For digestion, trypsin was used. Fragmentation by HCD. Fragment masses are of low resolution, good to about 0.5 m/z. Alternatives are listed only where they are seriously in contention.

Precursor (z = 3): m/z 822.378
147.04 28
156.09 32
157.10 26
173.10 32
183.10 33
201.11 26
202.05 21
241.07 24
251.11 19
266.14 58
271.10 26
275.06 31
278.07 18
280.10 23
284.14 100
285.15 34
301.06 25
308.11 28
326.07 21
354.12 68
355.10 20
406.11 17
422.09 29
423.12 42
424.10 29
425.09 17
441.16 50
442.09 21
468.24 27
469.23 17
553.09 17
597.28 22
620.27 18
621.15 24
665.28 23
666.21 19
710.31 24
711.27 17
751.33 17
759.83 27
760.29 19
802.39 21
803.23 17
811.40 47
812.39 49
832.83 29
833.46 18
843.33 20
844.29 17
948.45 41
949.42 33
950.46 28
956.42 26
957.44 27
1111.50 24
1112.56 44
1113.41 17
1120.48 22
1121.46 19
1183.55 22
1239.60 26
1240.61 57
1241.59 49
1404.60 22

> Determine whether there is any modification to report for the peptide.
Yes, it carries cyclisation to pyroglutamate on the N-terminus and carbamidomethylation on C7.

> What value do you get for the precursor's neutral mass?
The m/z less the proton mass (1.00728), all multiplied by 3, is 2464.112 Da.

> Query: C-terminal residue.
Lysine (K)

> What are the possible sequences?
(pyro)-QELSSNC(cam)FNYGAYHTLEAIHK [0.99]

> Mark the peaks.
284.14 → y2
354.12 → b3
266.14 → y2-18
441.16 → b4
811.40 → y7
423.12 → b4-18
948.45 → y8
832.83 → y14^2
147.04 → y1
468.24 → y4
1239.60 → y11
710.31 → y6
1111.50 → y9
241.07 → b2
597.28 → y5
326.07 → a3
802.39 → b7
355.10 → b3 13C
620.27 → y11^2

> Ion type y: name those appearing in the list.
y1, y2, y4, y5, y6, y7, y8, y9, y11 and y14.

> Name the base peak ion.
The peak at m/z 284.14 is the ion y2, which here means the last 2 residues (HK), charge 1+.

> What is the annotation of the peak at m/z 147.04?
Peak m/z 147.04 -> y1: the last residue (K), charge 1+.

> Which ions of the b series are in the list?
b2, b3, b4 and b7.